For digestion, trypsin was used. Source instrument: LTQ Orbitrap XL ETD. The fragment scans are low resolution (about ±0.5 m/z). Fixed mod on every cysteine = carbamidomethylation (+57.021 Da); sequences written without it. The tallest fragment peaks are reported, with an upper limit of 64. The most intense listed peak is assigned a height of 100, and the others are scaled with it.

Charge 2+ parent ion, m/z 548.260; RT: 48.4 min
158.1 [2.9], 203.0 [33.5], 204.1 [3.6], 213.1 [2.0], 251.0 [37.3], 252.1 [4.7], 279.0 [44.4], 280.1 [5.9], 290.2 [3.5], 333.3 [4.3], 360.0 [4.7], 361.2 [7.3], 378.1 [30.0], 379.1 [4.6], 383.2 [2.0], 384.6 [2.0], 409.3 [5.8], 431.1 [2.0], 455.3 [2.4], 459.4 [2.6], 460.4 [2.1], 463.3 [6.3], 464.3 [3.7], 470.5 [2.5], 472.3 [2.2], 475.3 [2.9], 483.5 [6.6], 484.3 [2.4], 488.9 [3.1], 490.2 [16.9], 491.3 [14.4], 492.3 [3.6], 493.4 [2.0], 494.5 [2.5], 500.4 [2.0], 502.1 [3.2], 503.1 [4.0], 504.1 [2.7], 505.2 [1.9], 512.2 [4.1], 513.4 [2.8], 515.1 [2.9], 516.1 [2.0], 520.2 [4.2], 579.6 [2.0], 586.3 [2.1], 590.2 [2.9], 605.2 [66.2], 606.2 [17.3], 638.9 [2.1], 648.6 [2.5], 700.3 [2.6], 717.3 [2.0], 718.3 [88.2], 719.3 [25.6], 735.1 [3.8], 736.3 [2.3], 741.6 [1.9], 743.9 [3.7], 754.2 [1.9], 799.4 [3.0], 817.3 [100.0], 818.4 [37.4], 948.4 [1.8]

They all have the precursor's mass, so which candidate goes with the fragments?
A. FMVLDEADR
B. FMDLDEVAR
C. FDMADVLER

It is A, FMVLDEADR. Matching the b and y ions to the spectrum gives 13 for A, 4 for B and 2 for C.

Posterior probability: 0.99
Annotation: y2+ (290.2) | y3+ (361.2) | y4+ (490.2) | y5+ (605.2) | y6+ (718.3) | y7+ (817.3) | y8+ (948.4) | b2+ (279.0) | b3+ (378.1) | b4+ (491.3) | y1-NH3+ (158.1) | y4-H2O+ (472.3) | y6-H2O+ (700.3) | y7-H2O+ (799.4) | b6-H2O+ (717.3) | a2+ (251.0) | b3+ isotope (379.1) | b4+ isotope (492.3) | y6+ isotope (719.3) | y7+ isotope (818.4)